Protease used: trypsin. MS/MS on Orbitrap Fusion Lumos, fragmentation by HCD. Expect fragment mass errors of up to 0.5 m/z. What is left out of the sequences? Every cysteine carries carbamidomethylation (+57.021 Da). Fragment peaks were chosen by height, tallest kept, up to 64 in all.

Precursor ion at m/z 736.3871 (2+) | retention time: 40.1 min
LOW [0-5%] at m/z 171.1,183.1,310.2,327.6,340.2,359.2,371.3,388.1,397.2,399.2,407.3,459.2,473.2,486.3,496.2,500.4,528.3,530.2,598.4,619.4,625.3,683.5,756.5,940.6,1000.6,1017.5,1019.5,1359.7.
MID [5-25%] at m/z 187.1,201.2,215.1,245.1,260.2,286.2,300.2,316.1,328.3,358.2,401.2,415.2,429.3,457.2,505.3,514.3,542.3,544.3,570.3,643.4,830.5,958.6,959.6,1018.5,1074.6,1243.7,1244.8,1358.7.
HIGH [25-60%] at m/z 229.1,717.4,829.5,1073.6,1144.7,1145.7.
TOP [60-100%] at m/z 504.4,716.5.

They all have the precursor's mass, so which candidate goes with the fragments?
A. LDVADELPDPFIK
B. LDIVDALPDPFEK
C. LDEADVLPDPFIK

A, which is LDVADELPDPFIK. b and y ions that find a matching peak: 19 for A, 4 for B and 15 for C.

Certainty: near certain
Fragment annotation: 201.2 (a2), 229.1 (b2), 260.2 (y2), 300.2 (a3), 310.2 (b3-H2O), 328.3 (b3), 371.3 (a4), 399.2 (b4), 407.3 (y3), 415.2 (y7++), 496.2 (b5-H2O), 504.4 (y4), 505.3 (y4 13C), 514.3 (b5), 619.4 (y5), 625.3 (b6-H2O), 643.4 (b6), 716.5 (y6), 717.4 (y6 13C), 756.5 (b7), 829.5 (y7), 830.5 (y7 13C), 958.6 (y8), 959.6 (y8 13C), 1073.6 (y9), 1074.6 (y9 13C), 1144.7 (y10), 1145.7 (y10 13C), 1243.7 (y11), 1244.8 (y11 13C), 1358.7 (y12), 1359.7 (y12 13C)